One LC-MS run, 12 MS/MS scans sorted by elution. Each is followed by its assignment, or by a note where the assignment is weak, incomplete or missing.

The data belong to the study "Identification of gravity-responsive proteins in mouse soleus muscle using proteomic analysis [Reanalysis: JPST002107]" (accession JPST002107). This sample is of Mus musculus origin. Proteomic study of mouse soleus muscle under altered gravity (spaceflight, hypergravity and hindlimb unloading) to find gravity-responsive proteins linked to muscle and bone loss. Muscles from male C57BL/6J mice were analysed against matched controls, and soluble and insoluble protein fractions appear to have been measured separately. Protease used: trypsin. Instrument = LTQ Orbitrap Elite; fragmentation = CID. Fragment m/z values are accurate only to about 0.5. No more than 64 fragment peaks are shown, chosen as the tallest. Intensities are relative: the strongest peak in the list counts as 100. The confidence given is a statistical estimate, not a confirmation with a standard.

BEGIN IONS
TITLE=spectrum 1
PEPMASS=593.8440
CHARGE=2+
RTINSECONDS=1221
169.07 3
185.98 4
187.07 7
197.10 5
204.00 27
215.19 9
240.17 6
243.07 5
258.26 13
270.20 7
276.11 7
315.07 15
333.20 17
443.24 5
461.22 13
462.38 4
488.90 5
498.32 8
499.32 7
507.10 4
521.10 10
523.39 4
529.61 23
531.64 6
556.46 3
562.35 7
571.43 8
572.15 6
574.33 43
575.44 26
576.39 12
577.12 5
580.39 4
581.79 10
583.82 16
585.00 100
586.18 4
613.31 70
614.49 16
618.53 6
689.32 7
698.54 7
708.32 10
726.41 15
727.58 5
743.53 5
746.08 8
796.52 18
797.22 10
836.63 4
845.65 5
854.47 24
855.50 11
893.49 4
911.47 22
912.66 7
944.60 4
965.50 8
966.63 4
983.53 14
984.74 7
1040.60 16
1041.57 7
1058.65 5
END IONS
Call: unidentified
Neutral mass: 1185.673 Da

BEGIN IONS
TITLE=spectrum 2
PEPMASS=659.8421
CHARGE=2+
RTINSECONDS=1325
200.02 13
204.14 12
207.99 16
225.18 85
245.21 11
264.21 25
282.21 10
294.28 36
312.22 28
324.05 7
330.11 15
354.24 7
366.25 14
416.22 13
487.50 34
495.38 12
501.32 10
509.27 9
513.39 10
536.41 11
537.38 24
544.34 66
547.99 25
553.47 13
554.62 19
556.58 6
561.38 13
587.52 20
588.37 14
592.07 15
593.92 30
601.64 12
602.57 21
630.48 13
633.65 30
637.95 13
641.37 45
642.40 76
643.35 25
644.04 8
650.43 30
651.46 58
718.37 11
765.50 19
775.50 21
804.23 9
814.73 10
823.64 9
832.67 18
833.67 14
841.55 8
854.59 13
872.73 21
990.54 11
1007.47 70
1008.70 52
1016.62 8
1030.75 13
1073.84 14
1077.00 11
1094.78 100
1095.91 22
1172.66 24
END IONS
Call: SHSGK(cam)YDLQVK (70%)
Neutral mass: 1317.670 Da
Peak assignments: 1094.78 y9; 225.18 b2; 1007.47 y8; 294.28 b3-18; 487.50 y4; 650.43 precursor-18(2+); 312.22 b3; 547.99 y9(2+); 537.38 b5-17 or b9(2+); 1172.66 b10; 1095.91 y9 isotope; 602.57 y5; 765.50 y6; 832.67 b7; 536.41 b5-18

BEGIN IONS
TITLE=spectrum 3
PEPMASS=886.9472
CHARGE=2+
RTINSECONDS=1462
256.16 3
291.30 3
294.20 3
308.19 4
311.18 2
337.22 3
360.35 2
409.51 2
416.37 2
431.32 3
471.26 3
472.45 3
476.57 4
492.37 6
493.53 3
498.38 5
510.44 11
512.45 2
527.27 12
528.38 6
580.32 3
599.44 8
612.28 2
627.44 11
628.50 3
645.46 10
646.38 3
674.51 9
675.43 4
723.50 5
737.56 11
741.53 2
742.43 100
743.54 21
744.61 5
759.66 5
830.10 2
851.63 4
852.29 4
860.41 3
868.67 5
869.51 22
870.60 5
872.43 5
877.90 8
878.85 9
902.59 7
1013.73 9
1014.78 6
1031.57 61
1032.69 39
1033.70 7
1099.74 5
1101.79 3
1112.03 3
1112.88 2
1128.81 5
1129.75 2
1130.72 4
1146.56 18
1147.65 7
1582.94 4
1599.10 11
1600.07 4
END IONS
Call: VRELEN(deam)EVENEQKR (99%)
Chemical formula: C72H121N23O29; Calculated monoisotopic mass: 1771.8701 Da; Backbone bonds with an ion: 7 of 13; Neutral mass: 1771.880 Da; Order taken from the database: V1-R2, E3-L4, V8-E9, N10-E11, Q12-R14
Peak assignments: 742.43 b6; 1031.57 y8; 1032.69 y8 isotope; 743.54 b6 isotope; 1146.56 y9; 627.44 b5; 878.85 precursor-17(2+); 674.51 y5; 877.90 precursor-18(2+); 599.44 a5; 902.59 y7; 1147.65 y9 isotope; 1099.74 b9; 759.66 y12(2+); 498.38 b4; 675.43 y5 isotope; 628.50 b5 isotope; 431.32 y3; 256.16 b2

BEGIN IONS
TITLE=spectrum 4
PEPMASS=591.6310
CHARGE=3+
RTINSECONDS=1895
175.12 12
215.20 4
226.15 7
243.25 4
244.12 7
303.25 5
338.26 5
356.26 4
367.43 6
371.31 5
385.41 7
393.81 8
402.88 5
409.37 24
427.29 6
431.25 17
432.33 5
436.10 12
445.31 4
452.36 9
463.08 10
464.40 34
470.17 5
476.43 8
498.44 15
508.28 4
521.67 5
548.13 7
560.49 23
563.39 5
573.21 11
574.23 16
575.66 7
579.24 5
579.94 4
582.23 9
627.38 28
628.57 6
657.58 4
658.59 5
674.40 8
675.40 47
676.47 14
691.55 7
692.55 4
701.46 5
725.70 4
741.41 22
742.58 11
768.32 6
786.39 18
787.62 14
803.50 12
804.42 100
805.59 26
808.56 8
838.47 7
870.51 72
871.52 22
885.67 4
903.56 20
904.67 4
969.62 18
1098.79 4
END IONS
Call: VRELENEVEN(deam)EQKR (85%); else VRELENEVENEQ(deam)KR (5%)
Chemical formula: C72H121N23O29; Calculated monoisotopic mass: 1771.8701 Da; Backbone bonds with an ion: 11 of 13; Neutral mass: 1771.871 Da; Order taken from the database: V1-E3
Peak assignments, taking the likeliest candidate: 804.42 y6; 870.51 b7; 675.40 y5; 627.38 b5; 805.59 y6 isotope; 560.49 y4; 741.41 b6; 871.52 b7 isotope; 903.56 y7; 969.62 b8; 786.39 y6-18; 431.25 y3; 574.23 y9(2+); 498.44 b4; 676.47 y5 isotope; 436.10 b7(2+); 175.12 y1; 742.58 b6 isotope; 452.36 y7(2+); 476.43 b8-18(2+); 385.41 b3; 628.57 b5 isotope; 303.25 y2; 402.88 y6(2+); 371.31 b6(2+); 432.33 y3 isotope; 338.26 y5(2+); 904.67 y7 isotope

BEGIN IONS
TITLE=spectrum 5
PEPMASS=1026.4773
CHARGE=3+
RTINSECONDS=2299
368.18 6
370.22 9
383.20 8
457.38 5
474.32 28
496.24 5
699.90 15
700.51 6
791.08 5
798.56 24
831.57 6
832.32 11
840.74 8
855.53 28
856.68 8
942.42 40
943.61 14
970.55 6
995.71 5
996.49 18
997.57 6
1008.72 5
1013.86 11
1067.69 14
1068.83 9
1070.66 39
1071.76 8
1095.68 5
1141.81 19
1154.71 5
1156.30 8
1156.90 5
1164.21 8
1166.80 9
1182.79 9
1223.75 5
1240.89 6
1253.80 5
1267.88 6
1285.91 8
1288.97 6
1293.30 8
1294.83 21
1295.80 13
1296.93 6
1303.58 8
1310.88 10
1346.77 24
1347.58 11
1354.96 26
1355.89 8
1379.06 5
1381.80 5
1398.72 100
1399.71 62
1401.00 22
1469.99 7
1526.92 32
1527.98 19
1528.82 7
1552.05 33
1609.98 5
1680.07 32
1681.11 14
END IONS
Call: GP(ox)SGAP(ox)GPDGNKGEAGAVGAP(ox)GSAGASGPGGLP(ox)GER (20%); else GPSGAP(ox)GP(ox)DGNKGEAGAVGAP(ox)GSAGASGPGGLP(ox)GER (15%)
Neutral mass: 3076.410 Da
Peak assignments, taking the likeliest candidate: 1398.72 y16; 1399.71 y16 isotope; 942.42 y10; 1070.66 y12; 1552.05 b18; 1526.92 y18; 1680.07 b20; 474.32 y4; 855.53 y9; 1346.77 y31(2+); 798.56 y8; 1527.98 y18 isotope; 1141.81 y13; 699.90 y16(2+); 1681.11 b20 isotope; 1067.69 b12; 943.61 y10 isotope; 1013.86 y11; 840.74 b20(2+); 1071.76 y12 isotope; 1285.91 y15; 856.68 y9 isotope; 1469.99 y17; 831.57 b20-18(2+); 368.18 b5-18; 1267.88 y15-18; 457.38 y4-17; 1253.80 b14

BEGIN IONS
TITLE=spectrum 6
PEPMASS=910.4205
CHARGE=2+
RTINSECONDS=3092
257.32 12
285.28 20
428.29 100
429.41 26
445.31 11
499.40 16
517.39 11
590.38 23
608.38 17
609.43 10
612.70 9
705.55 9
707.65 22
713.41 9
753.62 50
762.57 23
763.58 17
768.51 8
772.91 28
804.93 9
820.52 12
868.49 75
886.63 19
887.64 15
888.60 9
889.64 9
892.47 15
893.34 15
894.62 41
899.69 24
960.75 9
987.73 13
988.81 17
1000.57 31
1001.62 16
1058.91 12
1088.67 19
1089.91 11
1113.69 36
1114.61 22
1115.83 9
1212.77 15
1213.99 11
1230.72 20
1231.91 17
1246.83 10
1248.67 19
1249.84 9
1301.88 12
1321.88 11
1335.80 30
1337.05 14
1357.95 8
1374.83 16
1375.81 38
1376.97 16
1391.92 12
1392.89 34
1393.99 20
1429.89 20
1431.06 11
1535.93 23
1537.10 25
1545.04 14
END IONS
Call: (cam)-NIC(cam)YVITHGDAKDQE (70%)
Neutral mass: 1818.826 Da
Peak assignments: 428.29 b3-17; 1375.81 y12; 1113.69 y10; 1000.57 y9; 429.41 b3-17 isotope; 1537.10 y13 isotope; 899.69 y8; 590.38 b4-18 or y5; 762.57 y7; 1535.93 y13; 1114.61 y10 isotope; 1429.89 b12; 1230.72 b10; 285.28 b2; 1231.91 b10 isotope; 608.38 b4; 1001.62 y9 isotope; 1376.97 y12 isotope; 1212.77 y11; 1301.88 b11; 257.32 a2; 820.52 b6; 445.31 b3; 1431.06 b12 isotope; 705.55 y6; 768.51 y13(2+)

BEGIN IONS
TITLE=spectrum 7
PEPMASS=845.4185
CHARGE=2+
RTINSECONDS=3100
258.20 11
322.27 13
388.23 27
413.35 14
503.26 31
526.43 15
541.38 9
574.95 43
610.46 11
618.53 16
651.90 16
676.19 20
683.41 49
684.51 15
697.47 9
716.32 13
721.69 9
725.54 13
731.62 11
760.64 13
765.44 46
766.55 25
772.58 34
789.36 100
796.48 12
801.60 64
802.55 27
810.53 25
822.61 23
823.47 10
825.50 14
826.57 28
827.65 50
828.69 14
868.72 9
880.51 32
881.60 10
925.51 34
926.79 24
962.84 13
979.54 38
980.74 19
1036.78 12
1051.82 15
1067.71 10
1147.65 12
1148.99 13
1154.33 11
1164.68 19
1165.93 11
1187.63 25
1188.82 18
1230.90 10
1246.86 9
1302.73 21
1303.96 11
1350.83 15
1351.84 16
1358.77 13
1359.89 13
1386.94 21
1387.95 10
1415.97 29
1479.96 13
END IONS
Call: IPEGEK(cam)VDFDDIQK (75%)
Neutral mass: 1688.822 Da
Peak assignments: 789.36 y13(2+); 683.41 a6; 765.44 y6; 979.54 y8; 772.58 b13(2+); 925.51 b8; 880.51 y7; 503.26 y4; 388.23 y3; 810.53 b7; 1187.63 b10; 766.55 y6 isotope; 1302.73 b11; 676.19 y11(2+); 980.74 y8 isotope; 1164.68 y9; 1188.82 b10 isotope; 651.90 b11(2+); 1351.84 y11 isotope; 526.43 b5; 1350.83 y11; 322.27 b3-18; 1147.65 y9-17; 258.20 y2-17; 881.60 y7 isotope

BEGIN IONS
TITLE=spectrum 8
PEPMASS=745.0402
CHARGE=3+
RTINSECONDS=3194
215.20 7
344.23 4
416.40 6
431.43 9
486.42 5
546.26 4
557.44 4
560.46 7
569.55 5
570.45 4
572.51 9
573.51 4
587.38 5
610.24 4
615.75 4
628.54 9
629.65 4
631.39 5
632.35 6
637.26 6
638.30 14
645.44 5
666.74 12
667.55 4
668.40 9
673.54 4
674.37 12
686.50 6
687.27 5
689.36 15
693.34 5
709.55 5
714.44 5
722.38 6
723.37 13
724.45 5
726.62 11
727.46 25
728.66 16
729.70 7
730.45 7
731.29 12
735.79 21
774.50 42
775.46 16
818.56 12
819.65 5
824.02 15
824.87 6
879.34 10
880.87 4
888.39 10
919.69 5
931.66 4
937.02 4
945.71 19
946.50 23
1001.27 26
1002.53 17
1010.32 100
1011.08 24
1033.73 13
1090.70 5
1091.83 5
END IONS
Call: TLEDQVSELK(cam)SKEEEQQR (50%); else TLEDQVSELKSK(cam)EEEQQR (15%); else TLEDQVSE(cam)LKSKEEEQQR (5%)
Neutral mass: 2232.099 Da
Peak assignments, taking the likeliest candidate: 1010.32 y16(2+); 774.50 y12(2+); 1001.27 y16-18(2+); 946.50 y7; 945.71 y15(2+); 824.02 y13(2+); 689.36 y5; 1033.73 y8; 666.74 y10(2+); 731.29 y11(2+); 818.56 y6; 879.34 y14-18(2+); 888.39 y14(2+); 431.43 y3; 215.20 b2; 560.46 y4; 686.50 b6; 819.65 y6 isotope; 587.38 b5; 344.23 b3; 610.24 y9(2+)

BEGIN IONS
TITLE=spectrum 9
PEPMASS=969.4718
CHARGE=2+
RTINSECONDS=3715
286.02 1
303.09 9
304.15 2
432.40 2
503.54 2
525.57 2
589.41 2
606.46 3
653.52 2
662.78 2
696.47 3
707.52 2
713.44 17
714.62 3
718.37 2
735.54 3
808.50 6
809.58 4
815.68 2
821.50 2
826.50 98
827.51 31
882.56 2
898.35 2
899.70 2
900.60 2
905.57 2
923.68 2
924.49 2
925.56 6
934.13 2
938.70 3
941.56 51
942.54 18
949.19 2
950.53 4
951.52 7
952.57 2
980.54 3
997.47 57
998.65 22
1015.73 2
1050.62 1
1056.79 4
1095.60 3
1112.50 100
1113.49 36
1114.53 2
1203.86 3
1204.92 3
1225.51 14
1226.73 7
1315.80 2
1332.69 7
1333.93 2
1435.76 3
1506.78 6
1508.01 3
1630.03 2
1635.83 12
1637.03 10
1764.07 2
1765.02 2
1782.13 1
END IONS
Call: (cam)-AYTGREFDDLPLAEQR (70%)
Neutral mass: 1936.929 Da
Peak assignments: 1112.50 b9; 826.50 y7; 997.47 b8; 941.56 y8; 1113.49 b9 isotope; 827.51 y7 isotope; 998.65 b8 isotope; 942.54 y8 isotope; 713.44 y6; 1225.51 b10; 1635.83 b14; 1637.03 b14 isotope; 303.09 y2; 1332.69 y11; 1506.78 b13; 808.50 y7-18; 1435.76 b12; 714.62 y6 isotope; 696.47 y6-17; 1095.60 b9-17; 606.46 b5; 980.54 b8-17; 735.54 b6; 1765.02 b15 isotope; 707.52 a6; 1764.07 b15; 923.68 y8-18; 589.41 b5-17; 718.37 b6-17

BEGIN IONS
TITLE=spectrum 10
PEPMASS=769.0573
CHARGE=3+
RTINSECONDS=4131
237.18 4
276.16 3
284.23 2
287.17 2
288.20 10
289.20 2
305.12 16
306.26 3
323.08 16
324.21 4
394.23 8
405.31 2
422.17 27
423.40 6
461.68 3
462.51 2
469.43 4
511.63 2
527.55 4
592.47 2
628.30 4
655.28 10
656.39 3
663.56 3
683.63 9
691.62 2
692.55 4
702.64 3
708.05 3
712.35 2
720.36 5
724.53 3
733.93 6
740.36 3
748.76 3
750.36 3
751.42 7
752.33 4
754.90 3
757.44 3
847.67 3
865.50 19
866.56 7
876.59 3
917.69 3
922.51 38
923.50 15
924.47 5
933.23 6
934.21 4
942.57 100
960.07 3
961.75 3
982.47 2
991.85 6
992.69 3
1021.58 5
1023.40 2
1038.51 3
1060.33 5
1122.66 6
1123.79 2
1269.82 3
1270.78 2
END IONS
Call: GQHVPGSPFQFTVGPLGEGGAHK selected as M+1 (65%); else GQHVPGSPFQ(deam)FTVGPLGEGGAHK (20%)
Neutral mass: 2304.150 Da (M+1 peak)
Peak assignments, taking the likeliest candidate: 922.51 y10; 422.17 b4; 865.50 y9; 323.08 b3; 305.12 b3-18; 923.50 y10 isotope; 655.28 y7; 683.63 b13-17(2+); 751.42 y8-17; 866.56 y9 isotope; 1122.66 y12; 1021.58 y11; 752.33 y8-17 isotope; 1269.82 y13; 656.39 y7 isotope; 1123.79 y12 isotope; 1270.78 y13 isotope; 284.23 y2

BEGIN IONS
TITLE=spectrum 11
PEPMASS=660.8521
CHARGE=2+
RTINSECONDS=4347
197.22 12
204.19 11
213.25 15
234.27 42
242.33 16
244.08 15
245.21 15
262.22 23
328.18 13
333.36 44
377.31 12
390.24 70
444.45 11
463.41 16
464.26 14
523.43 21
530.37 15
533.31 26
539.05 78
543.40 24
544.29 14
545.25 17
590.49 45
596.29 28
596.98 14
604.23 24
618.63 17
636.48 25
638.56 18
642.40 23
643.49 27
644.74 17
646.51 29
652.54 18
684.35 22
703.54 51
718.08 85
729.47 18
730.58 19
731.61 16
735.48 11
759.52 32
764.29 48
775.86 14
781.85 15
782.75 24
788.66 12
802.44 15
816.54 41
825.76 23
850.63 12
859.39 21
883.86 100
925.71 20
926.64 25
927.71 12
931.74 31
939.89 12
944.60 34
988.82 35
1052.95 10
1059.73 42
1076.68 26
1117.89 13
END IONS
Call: no peptide assigned
Neutral mass: 1319.690 Da

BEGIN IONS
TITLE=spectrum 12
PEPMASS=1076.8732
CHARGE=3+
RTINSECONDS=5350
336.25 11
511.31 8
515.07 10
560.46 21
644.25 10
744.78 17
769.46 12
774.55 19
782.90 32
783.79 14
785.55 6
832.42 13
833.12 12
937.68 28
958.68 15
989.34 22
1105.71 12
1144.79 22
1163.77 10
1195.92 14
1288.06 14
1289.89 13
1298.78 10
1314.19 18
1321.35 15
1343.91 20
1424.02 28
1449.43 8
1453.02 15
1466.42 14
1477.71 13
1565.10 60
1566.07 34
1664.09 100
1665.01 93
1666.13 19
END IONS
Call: GLHQMGIKYDGNHIPGSPLQFYVDAINSR selected as M+1 (75%); else GLHQMGIKYDGN(deam)HIPGSPLQFYVDAINSR (5%); else GLHQMGIKYDGNHIPGSPLQ(deam)FYVDAINSR (5%)
Neutral mass: 3227.598 Da (M+1 peak)
Peak assignments, taking the likeliest candidate: 1664.09 y15; 1665.01 y15 isotope; 1565.10 b14; 1566.07 b14 isotope; 782.90 b14(2+); 937.68 y8; 560.46 y5; 774.55 y7; 832.42 y15(2+); 515.07 b9(2+)